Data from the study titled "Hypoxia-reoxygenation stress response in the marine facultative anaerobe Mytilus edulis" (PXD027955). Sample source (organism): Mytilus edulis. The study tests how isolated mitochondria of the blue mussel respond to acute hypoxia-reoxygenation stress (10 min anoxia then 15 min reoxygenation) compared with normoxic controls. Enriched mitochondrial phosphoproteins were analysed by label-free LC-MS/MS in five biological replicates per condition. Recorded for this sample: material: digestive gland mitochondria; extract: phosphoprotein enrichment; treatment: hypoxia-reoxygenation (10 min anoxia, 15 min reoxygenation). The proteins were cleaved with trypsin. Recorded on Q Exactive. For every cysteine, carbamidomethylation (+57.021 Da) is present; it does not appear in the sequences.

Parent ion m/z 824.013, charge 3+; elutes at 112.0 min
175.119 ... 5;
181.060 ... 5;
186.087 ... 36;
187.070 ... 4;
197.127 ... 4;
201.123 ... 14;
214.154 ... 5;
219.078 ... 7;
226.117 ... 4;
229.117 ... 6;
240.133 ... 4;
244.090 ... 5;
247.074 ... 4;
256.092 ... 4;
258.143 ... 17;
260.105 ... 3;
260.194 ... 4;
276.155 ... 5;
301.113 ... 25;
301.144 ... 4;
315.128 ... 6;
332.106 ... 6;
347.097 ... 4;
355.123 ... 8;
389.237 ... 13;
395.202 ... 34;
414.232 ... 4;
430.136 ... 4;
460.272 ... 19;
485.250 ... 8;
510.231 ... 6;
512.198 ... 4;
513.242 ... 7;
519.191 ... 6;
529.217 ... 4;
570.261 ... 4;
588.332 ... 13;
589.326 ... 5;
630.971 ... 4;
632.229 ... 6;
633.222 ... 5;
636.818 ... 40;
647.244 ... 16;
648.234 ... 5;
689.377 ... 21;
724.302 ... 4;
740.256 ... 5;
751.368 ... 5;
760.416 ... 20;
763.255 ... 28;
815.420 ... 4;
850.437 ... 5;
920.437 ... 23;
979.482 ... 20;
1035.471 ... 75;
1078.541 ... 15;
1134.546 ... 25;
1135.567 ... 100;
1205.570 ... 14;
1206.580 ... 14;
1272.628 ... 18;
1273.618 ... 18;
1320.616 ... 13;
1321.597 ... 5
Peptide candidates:
  NADMSEDMQQDAVDCATQALEK [0.99]
Modified residues: only the fixed ones; Elemental formula: C96H156N28O42S3; Explained intensity: 50%; Bond coverage: 16 of 21; Protein match: DYNLL (MEDL_4628, A0A8S3Q0J5); Precursor neutral mass: 2469.017 Da
Assignments: 186.087 -> b2+, 187.070 -> AD internal, 219.078 -> MS internal, 244.090 -> QD internal, 247.074 -> DM internal, 258.143 -> y2-H2O+, 260.105 -> MQ internal, 276.155 -> y2+, 301.113 -> b3+, 315.128 -> QDA internal, 332.106 -> SED internal, 389.237 -> y3+, 414.232 -> TQAL internal, 460.272 -> y4+, 519.191 -> b5+, 588.332 -> y5+, 648.234 -> b6+, 689.377 -> y6+, 760.416 -> y7+, 763.255 -> b7+, 920.437 -> y8+, 1035.471 -> y9+, 1134.546 -> y10+, 1205.570 -> y11+, 1206.580 -> y11+ isotope, 1320.616 -> y12+